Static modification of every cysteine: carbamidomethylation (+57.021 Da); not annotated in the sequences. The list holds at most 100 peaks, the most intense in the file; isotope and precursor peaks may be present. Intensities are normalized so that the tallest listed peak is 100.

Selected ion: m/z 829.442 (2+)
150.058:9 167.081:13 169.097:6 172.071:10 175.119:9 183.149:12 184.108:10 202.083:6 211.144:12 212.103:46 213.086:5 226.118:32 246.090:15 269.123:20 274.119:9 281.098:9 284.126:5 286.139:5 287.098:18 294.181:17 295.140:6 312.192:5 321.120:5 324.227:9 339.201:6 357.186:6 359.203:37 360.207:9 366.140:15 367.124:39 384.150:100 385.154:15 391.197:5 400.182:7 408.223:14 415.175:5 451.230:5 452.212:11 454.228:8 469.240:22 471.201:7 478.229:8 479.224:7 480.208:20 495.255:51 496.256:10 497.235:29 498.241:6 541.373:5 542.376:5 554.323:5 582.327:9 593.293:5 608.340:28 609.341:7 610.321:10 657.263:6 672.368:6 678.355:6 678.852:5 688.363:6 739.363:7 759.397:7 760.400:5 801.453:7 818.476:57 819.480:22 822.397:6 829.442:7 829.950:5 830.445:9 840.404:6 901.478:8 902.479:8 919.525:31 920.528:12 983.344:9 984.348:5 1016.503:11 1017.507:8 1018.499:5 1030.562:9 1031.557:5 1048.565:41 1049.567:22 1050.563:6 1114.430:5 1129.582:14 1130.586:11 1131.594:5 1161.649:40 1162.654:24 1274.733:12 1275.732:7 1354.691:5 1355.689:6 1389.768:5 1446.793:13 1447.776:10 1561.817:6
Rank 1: PNGDIIETPIISNFK
Estimated confidence: 99%
Elemental formula: C75H120N18O24; Calculated mass: 1656.8723 Da; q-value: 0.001; Protein: DNA-directed RNA polymerase subunit beta' (rpoC, Q5LMQ6); Residues: 747-761; Protein's organism: Ruegeria pomeroyi
What each peak is: internal NG = 172.071 | internal PI-CO = 183.149 | a2 = 184.108 | internal SN = 202.083 | internal PI = 211.144 | b2 = 212.103 | b3 = 269.123 | internal GDI = 286.139 | internal NGD = 287.098 | y2 = 294.181 | internal TPI = 312.192 | internal PII = 324.227 | b4-H2O = 366.140 | b4-NH3 = 367.124 | b4 = 384.150 | b4+i = 385.154 | y3-NH3 = 391.197 | internal NGDI = 400.182 | y3 = 408.223 | a5 = 469.240 | y4-NH3 = 478.229 | b5-H2O = 479.224 | b5-NH3 = 480.208 | y4 = 495.255 | y4+i = 496.256 | b5 = 497.235 | b5+i = 498.241 | a6 = 582.327 | b6-NH3 = 593.293 | y5 = 608.340 | y5+i = 609.341 | b6 = 610.321 | internal PIISNF = 672.368 | b7 = 739.363 | y7-NH3 = 801.453 | y7 = 818.476 | y7+i = 819.480 | b8-H2O = 822.397 | precursor²⁺ = 829.442 | precursor²⁺+i = 829.950 | precursor²⁺+2i = 830.445 | b8 = 840.404 | y8 = 919.525 | y8+i = 920.528 | y9-H2O = 1030.562 | y9-H2O+i = 1031.557 | y9 = 1048.565 | y9+i = 1049.567 | y9+2i = 1050.563 | y10 = 1161.649 | y10+i = 1162.654 | y11 = 1274.733 | y11+i = 1275.732 | y12 = 1389.768 | y13 = 1446.793

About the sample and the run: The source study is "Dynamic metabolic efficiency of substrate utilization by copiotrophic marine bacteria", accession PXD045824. The study covers Alteromonas macleodii and Ruegeria pomeroyi DSS-3. Two copiotrophic marine bacteria, Ruegeria pomeroyi DSS-3 and Alteromonas macleodii MIT1002, were grown in batch culture on glucose, acetate, or both at equal carbon equivalents. Growth, uptake, respiration and gene and protein expression were followed through the growth cycle to understand determinants of bacterial growth and carbon use efficiency. Proteomes of biological triplicates were measured by label-free LC-MS/MS. Recorded for this sample: strain: DSS-3; material: cells; medium: acetate. Proteins were digested with trypsin. Mass spectrometer: Orbitrap Fusion.